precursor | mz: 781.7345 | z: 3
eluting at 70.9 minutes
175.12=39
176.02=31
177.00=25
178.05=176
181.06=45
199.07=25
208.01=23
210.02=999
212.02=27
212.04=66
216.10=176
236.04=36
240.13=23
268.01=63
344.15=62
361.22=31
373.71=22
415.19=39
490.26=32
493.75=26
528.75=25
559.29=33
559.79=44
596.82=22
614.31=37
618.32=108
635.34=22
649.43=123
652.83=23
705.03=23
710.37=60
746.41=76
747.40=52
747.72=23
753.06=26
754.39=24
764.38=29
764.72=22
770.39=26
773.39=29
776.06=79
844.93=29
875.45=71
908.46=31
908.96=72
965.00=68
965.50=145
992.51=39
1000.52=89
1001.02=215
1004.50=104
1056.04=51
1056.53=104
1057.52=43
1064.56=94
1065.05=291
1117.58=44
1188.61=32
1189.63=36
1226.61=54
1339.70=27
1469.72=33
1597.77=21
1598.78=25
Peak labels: {"b2": 216.10, "y16²⁺ M+1": 965.50, "y5": 618.32, "y8": 1004.50, "y18-NH3²⁺ M+1": 1056.53, "y18²⁺": 1064.56, "y17²⁺": 1000.52, "precursor-NH3³⁺": 776.06, "y6": 746.41, "y7": 875.45, "y16²⁺": 965.00, "b3": 344.15, "b11": 1226.61, "y18-NH3²⁺": 1056.04, "y9": 1117.58, "y9²⁺ M+1": 559.79, "y1": 175.12, "b4": 415.19, "y9²⁺": 559.29, "y4": 490.26, "y10": 1188.61, "y3": 361.22, "y15²⁺": 908.46, "b12": 1339.70, "y8-H2O²⁺": 493.75, "b2-NH3": 199.07, "b9²⁺": 528.75, "b14 M+1": 1598.78, "y6²⁺": 373.71, "y11-H2O²⁺": 635.34, "b14": 1597.77}
Peptide candidates: {"SQQALQERDVAIEEKQEVSR": "99%"}
Error: -0.4 ppm; Matched intensity: 39%; Cleavages seen: 14 of 19; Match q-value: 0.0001; From protein: Sperm-associated antigen 5 (SPAG5, Q96R06); Location: 673-692; Protein's organism: Homo sapiens; Observed mass: 2342.182 Da; Residues whose order the peaks leave open: S1-Q2, Q6-D9, V18-S19

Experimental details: Organisms in this study: Homo sapiens and Mus musculus. The digesting enzyme was trypsin. MS used: Q Exactive.